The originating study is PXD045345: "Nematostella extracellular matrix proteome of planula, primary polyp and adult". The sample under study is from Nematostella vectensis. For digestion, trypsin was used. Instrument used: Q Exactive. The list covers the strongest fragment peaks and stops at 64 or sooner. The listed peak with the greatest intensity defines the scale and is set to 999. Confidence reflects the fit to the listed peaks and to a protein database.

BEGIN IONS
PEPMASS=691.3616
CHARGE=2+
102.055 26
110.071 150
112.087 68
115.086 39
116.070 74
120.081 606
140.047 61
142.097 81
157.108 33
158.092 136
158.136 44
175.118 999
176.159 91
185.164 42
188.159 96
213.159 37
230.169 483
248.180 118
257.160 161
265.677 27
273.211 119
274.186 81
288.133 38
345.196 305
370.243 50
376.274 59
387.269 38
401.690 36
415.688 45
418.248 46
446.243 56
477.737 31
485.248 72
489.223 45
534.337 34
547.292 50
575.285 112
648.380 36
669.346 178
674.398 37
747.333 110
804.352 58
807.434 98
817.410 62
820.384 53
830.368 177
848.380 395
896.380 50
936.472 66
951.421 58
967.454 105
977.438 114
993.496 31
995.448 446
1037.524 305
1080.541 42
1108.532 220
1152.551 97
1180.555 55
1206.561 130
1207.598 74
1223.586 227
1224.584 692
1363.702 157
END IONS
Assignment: (+229.16)-DTEDGTFIVR (99%)
Chemical formula: C57[13C]4H97N14[15N]O21
Calculated mass: 1380.7088 Da
Intensity explained: 65%
Bond coverage: 8 of 9
Taxon: Nematostella vectensis
Neutral mass: 1380.709 Da
Stretches of unproven order: D4-G5
Fragment annotation:
175.118: y1
274.186: y2
387.269: y3
534.337: y4
807.434: y7
936.472: y8
1037.524: y9
345.196: b1
446.243: b2
575.285: b3
747.333: b5
848.380: b6
995.448: b7
1108.532: b8
1207.598: b9
157.108: y1-H2O
158.092: y1-NH3
257.160: y2-NH3
370.243: y3-NH3
674.398: y6-H2O
830.368: b6-H2O
977.438: b7-H2O
418.248: a2
547.292: a3
820.384: a6
967.454: a7
1080.541: a8
185.164: int. IV-CO
213.159: int. IV
102.055: imm. E
112.087: imm. R-NH3
120.081: imm. F
230.169: whole tag